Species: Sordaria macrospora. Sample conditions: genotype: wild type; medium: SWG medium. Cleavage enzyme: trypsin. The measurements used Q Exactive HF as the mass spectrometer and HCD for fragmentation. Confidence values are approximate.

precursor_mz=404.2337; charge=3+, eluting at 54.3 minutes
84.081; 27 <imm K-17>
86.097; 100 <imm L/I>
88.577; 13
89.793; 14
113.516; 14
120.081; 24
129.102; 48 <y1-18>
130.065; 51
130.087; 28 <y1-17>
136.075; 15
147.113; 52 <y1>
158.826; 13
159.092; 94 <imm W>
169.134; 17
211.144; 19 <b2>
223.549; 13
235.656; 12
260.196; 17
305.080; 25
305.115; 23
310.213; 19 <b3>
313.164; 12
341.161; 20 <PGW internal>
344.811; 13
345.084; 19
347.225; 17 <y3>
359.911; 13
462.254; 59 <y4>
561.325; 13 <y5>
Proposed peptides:
- LPVPGWVDTVK | 0.99
Modified residues: none; Error: +2.9 ppm; Bond coverage: 6 of 10; Protein's organism: Sordaria macrospora; Residues whose order the peaks leave open: L1-P2, P4-W6, T9-V10